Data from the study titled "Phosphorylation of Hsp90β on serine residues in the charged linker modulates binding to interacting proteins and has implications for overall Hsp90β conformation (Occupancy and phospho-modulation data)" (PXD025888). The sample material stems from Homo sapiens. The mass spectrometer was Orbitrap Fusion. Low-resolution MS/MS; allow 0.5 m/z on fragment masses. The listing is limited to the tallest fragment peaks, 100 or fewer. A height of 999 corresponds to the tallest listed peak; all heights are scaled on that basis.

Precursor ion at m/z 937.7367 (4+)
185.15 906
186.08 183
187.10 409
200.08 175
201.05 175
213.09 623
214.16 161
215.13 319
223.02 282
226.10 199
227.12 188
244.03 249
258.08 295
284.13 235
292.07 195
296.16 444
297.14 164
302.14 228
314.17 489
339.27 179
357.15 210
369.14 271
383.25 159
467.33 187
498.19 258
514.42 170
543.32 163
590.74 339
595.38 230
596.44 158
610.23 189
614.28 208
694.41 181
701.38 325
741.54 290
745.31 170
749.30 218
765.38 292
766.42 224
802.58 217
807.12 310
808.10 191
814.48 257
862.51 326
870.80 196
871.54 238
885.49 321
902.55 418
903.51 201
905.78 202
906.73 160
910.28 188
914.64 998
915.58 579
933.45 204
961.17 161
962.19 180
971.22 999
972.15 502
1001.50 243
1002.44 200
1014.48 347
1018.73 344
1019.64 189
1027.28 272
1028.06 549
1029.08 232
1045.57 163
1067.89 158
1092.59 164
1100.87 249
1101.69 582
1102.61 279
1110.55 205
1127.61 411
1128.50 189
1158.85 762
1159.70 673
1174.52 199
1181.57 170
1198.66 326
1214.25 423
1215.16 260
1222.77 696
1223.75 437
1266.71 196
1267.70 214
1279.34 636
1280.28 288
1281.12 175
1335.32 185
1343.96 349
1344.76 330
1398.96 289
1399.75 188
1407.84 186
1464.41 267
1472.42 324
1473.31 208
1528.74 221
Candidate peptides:
- VITLSYQEQELQDFLLSQMSQHQVHAVQQLAK(+8) | 99%
Modifications: a heavy SILAC label on K32
Molecular formula: C159[13C]6H263N43[15N]2O52S
Monoisotopic mass: 3746.9181 Da
Share of listed intensity explained: 39%
Cleavages seen: 23 of 31
Protein's organism: Homo sapiens
Observed mass: 3746.918 Da
Residues whose order the peaks leave open: V1-I2, L4-S5, Y6-Q7, D13-L15, S17-Q18, S20-Q21, H22-Q23
Fragment annotation:
226.10 y2+
339.27 y3+
467.33 y4+
595.38 y5+
694.41 y6+
765.38 y7+
383.25 y7++
902.55 y8+
1001.50 y9+
1266.71 y11+
741.54 y13++
807.12 y14++
914.64 y16++
610.23 y16+++
971.22 y17++
1158.85 y20++
1222.77 y21++
1279.34 y22++
1343.96 y23++
1407.84 y24++
1472.42 y25++
213.09 b2+
314.17 b3+
514.42 b5+
961.17 b16++
1198.66 b31+++
296.16 b3-H2O+
1045.57 b9-NH3+
1174.52 b10-NH3+
185.15 a2+
903.51 y8+ iso1